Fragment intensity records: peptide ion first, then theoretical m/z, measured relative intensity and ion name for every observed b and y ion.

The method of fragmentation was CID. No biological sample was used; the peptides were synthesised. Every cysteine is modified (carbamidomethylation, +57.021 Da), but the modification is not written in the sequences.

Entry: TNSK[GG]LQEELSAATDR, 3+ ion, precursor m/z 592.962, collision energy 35
[781.394, 100] "y_13²⁺";[462.231, 30] "y_4"
[620.300, 29] "y_6";[658.352, 21] "b_5"
[579.293, 19] "b_9²⁺";[533.268, 18] "y_5"
[391.194, 12] "y_3";[693.847, 10] "b_12²⁺"
[622.810, 8] "b_10²⁺";[522.751, 7] "b_8²⁺"
[733.384, 7] "y_7";[560.267, 4] "y_10²⁺"
[744.370, 4] "b_13²⁺";[786.410, 4] "b_6"
[216.098, 3] "b_2";[290.146, 2] "y_2"
[367.196, 2] "y_7²⁺";[458.230, 2] "b_7²⁺"
[496.238, 2] "y_9²⁺";[545.268, 2] "b_4"
[616.810, 2] "y_11²⁺";[737.878, 2] "y_12²⁺"
[862.427, 2] "y_8";[915.453, 2] "b_7"
[1044.496, 2] "b_8";[310.654, 1] "y_6²⁺"
[431.717, 1] "y_8²⁺";[801.884, 1] "b_14²⁺"
[838.416, 1] "y_14²⁺";[991.469, 1] "y_9"

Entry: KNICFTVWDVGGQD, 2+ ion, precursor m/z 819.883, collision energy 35
[863.444, 100] "b_7";[776.321, 96] "y_7"
[1263.619, 67] "b_10";[1049.524, 60] "b_8"
[753.364, 33] "b_13²⁺";[590.242, 28] "y_6"
[663.328, 25] "b_5";[1164.551, 25] "b_9"
[764.376, 21] "b_6";[976.437, 19] "y_9"
[376.146, 18] "y_4";[875.389, 16] "y_8"
[475.215, 14] "y_5";[1320.641, 11] "b_11"
[1123.505, 8] "y_10";[1283.536, 8] "y_11"
[1377.662, 8] "b_12";[516.260, 6] "b_4"
[689.335, 5] "b_12²⁺";[356.229, 4] "b_3"
[632.313, 4] "b_10²⁺";[243.145, 3] "b_2"
[262.103, 3] "y_2";[319.125, 3] "y_3"
[660.824, 3] "b_11²⁺";[1396.620, 2] "y_12"

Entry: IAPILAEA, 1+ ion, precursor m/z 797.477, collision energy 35
[708.429, 100] "b_7";[613.356, 97] "y_6"
[579.386, 50] "b_6";[508.349, 25] "b_5"
[395.265, 13] "b_4";[403.219, 3] "y_4"
[282.181, 2] "b_3";[684.393, 1] "y_7"

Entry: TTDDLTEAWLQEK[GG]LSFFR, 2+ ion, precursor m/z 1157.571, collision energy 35
[1281.695, 100] "y_9";[1467.774, 100] "y_10"
[1168.611, 68] "y_8";[1538.811, 60] "y_11"
[1040.552, 54] "y_7";[556.288, 45] "y_4"
[911.510, 45] "y_6";[669.372, 32] "y_5"
[1667.854, 27] "y_12";[1768.902, 19] "y_13"
[1758.854, 16] "b_14";[469.256, 15] "y_3"
[1033.447, 15] "b_9";[999.010, 11] "y_15²⁺"
[847.368, 10] "b_8";[996.981, 10] "b_16²⁺"
[1645.770, 10] "b_13";[1403.633, 9] "b_12"
[884.954, 8] "y_13²⁺";[941.497, 7] "y_14²⁺"
[1056.523, 7] "y_16²⁺";[1274.590, 7] "b_11"
[1845.886, 7] "b_15";[776.331, 4] "b_7"
[1146.531, 4] "b_10";[1992.955, 4] "b_16"
[433.157, 3] "b_4";[546.241, 3] "b_5"
[1107.047, 3] "y_17²⁺";[647.288, 2] "b_6"
[769.909, 2] "y_11²⁺";[834.431, 2] "y_12²⁺"
[734.391, 1] "y_10²⁺";[1070.515, 1] "b_17²⁺"
[1881.986, 1] "y_14"

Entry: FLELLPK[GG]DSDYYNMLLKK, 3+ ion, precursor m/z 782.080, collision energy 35
[864.935, 100] "y_13²⁺";[922.432, 46] "b_14²⁺"
[978.974, 42] "b_15²⁺";[1042.540, 34] "y_16²⁺"
[921.477, 32] "y_14²⁺";[978.019, 20] "y_15²⁺"
[503.286, 13] "b_4";[390.202, 11] "b_3"
[616.370, 10] "b_5";[261.160, 8] "b_2"
[695.340, 6] "y_11²⁺";[1099.564, 5] "b_17²⁺"
[637.826, 4] "y_10²⁺";[536.797, 3] "y_8²⁺"
[746.459, 3] "y_6";[816.409, 3] "y_12²⁺"
[856.912, 3] "b_13²⁺";[1072.586, 3] "y_8"
[373.733, 2] "y_6²⁺";[455.265, 2] "y_7²⁺"
[909.523, 2] "y_7";[632.416, 1] "y_5"
[718.359, 1] "b_11²⁺";[1274.645, 1] "y_10"

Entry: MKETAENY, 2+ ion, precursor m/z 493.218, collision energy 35
[690.313, 100] "b_6";[804.356, 97] "b_7"
[296.124, 78] "y_2";[182.081, 59] "y_1"
[726.294, 56] "y_6";[561.270, 49] "b_5"
[260.143, 34] "b_2";[854.389, 31] "y_7"
[425.167, 26] "y_3";[402.681, 25] "b_7²⁺"
[389.185, 22] "b_3";[597.251, 14] "y_5"
[345.660, 3] "b_6²⁺";[427.698, 3] "y_7²⁺"